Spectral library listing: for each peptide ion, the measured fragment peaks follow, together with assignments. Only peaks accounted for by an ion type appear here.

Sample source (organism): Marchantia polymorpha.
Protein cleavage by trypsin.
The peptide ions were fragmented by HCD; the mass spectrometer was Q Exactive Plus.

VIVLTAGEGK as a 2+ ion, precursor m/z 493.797
• [102.055,25] immonium E
• [129.066,35] AG internal
• [129.102,135] y1-H2O+
• [130.086,72] y1-NH3+
• [147.112,117] y1+
• [185.164,999] a2+
• [186.124,39] y2-H2O+
• [187.107,93] y2-NH3+
• [197.128,49] LT-H2O internal
• [204.134,176] y2+
• [213.159,636] b2+
• [215.138,39] LT internal
• [244.092,29] GEG internal
• [312.227,110] b3+
• [315.166,25] y3-H2O+
• [333.176,37] y3+
• [378.714,26] y8-H2O++
• [390.198,133] y4+
• [461.235,150] y5+
• [562.282,323] y6+
• [657.356,25] y7-H2O+
• [675.365,316] y7+
• [756.425,38] y8-H2O+
• [774.434,655] y8+
• [887.510,53] y9+
Confidence: 0.99